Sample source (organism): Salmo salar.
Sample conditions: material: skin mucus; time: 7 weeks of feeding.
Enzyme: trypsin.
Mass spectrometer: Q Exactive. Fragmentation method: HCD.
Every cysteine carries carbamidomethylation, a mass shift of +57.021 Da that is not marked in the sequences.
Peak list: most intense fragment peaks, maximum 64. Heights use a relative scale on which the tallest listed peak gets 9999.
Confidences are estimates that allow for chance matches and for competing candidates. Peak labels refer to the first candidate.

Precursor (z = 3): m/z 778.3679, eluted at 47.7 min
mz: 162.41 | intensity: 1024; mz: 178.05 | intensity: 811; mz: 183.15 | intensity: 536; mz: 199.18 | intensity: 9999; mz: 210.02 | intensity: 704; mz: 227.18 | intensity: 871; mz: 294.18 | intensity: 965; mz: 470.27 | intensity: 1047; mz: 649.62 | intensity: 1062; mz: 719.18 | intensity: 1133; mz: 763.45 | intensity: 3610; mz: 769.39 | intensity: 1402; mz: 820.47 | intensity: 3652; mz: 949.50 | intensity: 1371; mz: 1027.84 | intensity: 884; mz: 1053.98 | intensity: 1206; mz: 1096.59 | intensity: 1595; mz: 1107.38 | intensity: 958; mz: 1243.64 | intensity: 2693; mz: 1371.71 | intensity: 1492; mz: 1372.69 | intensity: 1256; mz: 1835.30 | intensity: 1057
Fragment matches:
- 294.18: y2 +FK
- 763.45: y6
- 820.47: y7 +G
- 949.50: y8 +E
- 1096.59: y9 +F
- 1243.64: y10 +F
- 1371.71: y12 +GA
- 1053.98: y19(2+)
- 227.18: b2 +LI
- 199.18: a2
- 470.27: internal-PPFK
Peptide: LISGSDDNCGAFFEGPPFKFK
Assignment confidence: high
Modified residues: only the fixed ones | Calculated monoisotopic mass: 2332.0834 Da | Mass error: -0.7 ppm | Explained intensity: 72% | Bond coverage: 8 of 20 | From protein: WD repeat-containing protein 1 (WDR1, B5X1Z0) | Protein positions: 162-182 | Precursor neutral mass: 2332.082 Da | Residues whose order the peaks leave open: S3-C9, G10-A11, P16-K19, F20-K21